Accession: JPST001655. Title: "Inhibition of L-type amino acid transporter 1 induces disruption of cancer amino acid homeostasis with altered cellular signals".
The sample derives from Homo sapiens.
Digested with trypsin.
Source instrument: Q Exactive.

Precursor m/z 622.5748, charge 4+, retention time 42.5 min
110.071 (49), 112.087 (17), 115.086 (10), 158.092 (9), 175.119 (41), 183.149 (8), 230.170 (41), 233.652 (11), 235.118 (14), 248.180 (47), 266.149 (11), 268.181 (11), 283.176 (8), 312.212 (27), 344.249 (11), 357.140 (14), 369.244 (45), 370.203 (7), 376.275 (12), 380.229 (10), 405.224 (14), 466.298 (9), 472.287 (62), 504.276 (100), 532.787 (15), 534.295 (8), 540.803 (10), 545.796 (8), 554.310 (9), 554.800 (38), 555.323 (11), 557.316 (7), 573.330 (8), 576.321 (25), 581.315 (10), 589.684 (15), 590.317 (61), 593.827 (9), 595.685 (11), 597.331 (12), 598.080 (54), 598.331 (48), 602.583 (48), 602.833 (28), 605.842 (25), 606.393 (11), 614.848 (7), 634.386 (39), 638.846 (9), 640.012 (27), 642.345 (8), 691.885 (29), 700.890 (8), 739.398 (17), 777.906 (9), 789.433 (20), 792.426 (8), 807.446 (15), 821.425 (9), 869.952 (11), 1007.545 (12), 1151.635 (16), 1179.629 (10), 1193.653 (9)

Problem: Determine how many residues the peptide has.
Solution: Its length is 21 residues.

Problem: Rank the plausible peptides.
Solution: [+229.1629]-RPPAPSGDTAPPARPHT[+79.9663]PLSR (98%)

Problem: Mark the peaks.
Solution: [(504.276, "b8^2"), (472.287, "y4"), (590.317, "b10^2"), (598.080, "prec-H3PO4^4"), (110.071, "immonium H"), (598.331, "prec-H3PO4^4 13C"), (175.119, "y1"), (230.170, "intact tag"), (634.386, "b4-NH3"), (554.800, "b9^2"), (691.885, "y13-H3PO4^2"), (605.842, "y11-H3PO4^2"), (789.433, "y7-H3PO4"), (112.087, "immonium R-NH3"), (1151.635, "a10"), (357.140, "int PSGD"), (235.118, "int PH"), (1007.545, "b8"), (233.652, "b2-NH3^2"), (266.149, "int PPA"), (869.952, "y17-H3PO4^2"), (555.323, "y5-H3PO4"), (1179.629, "b10"), (581.315, "b10-H2O^2"), (821.425, "y16-H3PO4^2"), (777.906, "y15-H3PO4^2"), (638.846, "b11^2"), (466.298, "b2-NH3"), (158.092, "y1-NH3"), (534.295, "b14^3"), (792.426, "b14-NH3^2"), (545.796, "b9-H2O^2"), (557.316, "y10-H3PO4^2")]

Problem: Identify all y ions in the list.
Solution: y1 and y4.

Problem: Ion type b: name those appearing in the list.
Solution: b8, b9, b10, b11 and b14.

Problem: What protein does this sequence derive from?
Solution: Pleckstrin homology domain-containing family A member 4 (PLEKHA4, Q9H4M7), residues 255 to 275.

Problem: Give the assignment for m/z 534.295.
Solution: m/z 534.295 is due to b14^3, that is, the first 14 residues (RPPAPSGDTAPPAR), charge 3+.